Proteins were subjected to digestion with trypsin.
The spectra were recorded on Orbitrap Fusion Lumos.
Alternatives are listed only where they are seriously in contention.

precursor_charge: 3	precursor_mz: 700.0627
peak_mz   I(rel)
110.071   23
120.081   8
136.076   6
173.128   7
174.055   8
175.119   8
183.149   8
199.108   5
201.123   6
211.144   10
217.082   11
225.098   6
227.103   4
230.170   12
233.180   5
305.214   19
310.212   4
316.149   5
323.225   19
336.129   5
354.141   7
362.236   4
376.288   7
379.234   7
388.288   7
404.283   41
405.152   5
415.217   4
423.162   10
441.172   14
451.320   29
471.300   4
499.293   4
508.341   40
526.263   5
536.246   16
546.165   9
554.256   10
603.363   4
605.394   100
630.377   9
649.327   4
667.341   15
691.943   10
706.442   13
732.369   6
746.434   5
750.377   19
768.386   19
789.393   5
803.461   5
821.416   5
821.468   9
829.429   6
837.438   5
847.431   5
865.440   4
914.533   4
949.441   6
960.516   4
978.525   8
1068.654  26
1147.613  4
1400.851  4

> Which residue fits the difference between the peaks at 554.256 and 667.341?
Measured gap 113.085 versus residue mass 113.084: a match to leucine or isoleucine (L/I).

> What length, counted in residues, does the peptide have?
Residue count: 17.

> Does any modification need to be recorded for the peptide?
Yes, it bears a TMTpro tag on K17.

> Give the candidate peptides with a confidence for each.
ESHSILTPLVSLDTPGK(tmtpro)
How sure: confident, 99%

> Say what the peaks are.
451.320 = y1, 508.341 = y2, 605.394 = y3, 706.442 = y4, 821.468 = y5, 217.082 = b2, 354.141 = b3, 441.172 = b4, 554.256 = b5, 667.341 = b6, 768.386 = b7, 865.440 = b8, 978.525 = b9, 803.461 = y5-H2O, 336.129 = b3-H2O, 423.162 = b4-H2O, 536.246 = b5-H2O, 649.327 = b6-H2O, 750.377 = b7-H2O, 847.431 = b8-H2O, 960.516 = b9-H2O, 526.263 = a5, 173.128 = internal SI-CO, 183.149 = internal PL-CO, 199.108 = internal TP, 201.123 = internal SI, 211.144 = internal PL, 225.098 = internal SH, 310.212 = internal PLV, 316.149 = internal SLD, 415.217 = internal VSLD, 110.071 = H immonium, 305.214 = cleaved tag

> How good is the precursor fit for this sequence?
Theory gives m/z 700.0620; the error is then +1.0 ppm.

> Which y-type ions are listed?
y1, y2, y3, y4 and y5.